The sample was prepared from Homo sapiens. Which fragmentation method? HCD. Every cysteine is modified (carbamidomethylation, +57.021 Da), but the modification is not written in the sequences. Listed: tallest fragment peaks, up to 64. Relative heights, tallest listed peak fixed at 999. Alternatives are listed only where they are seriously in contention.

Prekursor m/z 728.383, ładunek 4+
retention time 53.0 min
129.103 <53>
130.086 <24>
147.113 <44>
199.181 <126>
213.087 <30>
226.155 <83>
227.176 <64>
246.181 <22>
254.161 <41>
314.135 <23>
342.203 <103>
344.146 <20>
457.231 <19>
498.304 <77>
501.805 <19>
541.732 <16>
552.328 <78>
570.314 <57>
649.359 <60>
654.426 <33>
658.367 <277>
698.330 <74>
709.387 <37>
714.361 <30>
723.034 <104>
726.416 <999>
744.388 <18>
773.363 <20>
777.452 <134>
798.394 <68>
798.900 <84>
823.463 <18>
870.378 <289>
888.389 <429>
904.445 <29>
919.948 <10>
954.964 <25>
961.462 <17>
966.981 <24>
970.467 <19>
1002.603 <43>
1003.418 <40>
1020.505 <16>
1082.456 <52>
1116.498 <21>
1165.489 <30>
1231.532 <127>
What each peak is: 129.103 y(1)-18 | 130.086 y(1)-17 | 147.113 y(1) | 199.181 internal-LL-28 | 213.087 internal-DP | 226.155 internal-PK | 227.176 internal-LL | 246.181 y(2) | 254.161 internal-PR | 314.135 internal-PDT | 342.203 internal-LLD | 344.146 internal-DLD | 457.231 internal-LDLD | 498.304 b(4) | 501.805 y(9)^2 | 552.328 y(10)^2 | 649.359 y(12)-18^2 | 658.367 y(12)^2 | 698.330 internal-PRPTMD | 709.387 b(6)-17 | 726.416 b(6) | 744.388 y(14)^2 | 777.452 y(7) | 798.394 b(14)^2 | 798.900 b(14)^2+i | 823.463 b(7) | 904.445 b(16)^2 | 954.964 b(17)^2 | 1002.603 y(9)
Best hit: RLLDLDPRPTMDGDPDTPKPVSFTVK
Confidence in the match: 90%
Other possibilities: -
Mods: none
Explained intensity: 67%
Bonds covered: 10 of 25
Protein match: Cathelicidin antimicrobial peptide (CAMP, P49913)
Protein positions: 57-82
Species: Homo sapiens
Precursor neutral mass: 2909.503 Da
Residues the ladder does not order: R1-D4, L5-D6, R8-D12, G13-D14, P15-D16, P18-K19, P20-T24